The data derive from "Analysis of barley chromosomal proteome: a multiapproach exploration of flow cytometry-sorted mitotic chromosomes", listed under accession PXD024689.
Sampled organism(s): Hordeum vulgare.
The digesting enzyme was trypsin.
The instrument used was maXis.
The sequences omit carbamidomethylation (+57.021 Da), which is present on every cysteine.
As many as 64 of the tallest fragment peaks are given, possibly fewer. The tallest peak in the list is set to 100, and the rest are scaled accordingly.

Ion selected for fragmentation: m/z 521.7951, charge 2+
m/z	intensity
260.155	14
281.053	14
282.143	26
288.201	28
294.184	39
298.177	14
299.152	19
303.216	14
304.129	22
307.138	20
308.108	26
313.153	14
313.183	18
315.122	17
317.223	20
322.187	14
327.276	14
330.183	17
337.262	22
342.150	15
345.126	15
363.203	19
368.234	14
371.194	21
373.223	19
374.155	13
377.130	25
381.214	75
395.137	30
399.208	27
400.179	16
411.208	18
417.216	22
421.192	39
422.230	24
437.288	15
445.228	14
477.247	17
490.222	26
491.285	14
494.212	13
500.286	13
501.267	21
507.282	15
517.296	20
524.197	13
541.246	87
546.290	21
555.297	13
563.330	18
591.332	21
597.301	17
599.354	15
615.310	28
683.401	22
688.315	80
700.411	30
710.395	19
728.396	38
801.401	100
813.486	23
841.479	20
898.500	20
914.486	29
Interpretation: KILFCSFK [near certain]
Formula: C50H79N11O11S
Theoretical neutral mass: 1041.5681 Da
Precursor mass error: +7.2 ppm
Share of listed intensity explained: 32%
Backbone bonds with an ion: 6 of 7
Species: Hordeum vulgare
Stretches of unproven order: F7-K8
Identified fragments: 294.18 y2; 327.28 a3; 337.26 b3-H2O; 363.20 y3-H2O; 381.21 y3; 421.19 internal-LFC; 541.25 y4; 688.32 y5; 801.40 y6; 914.49 y7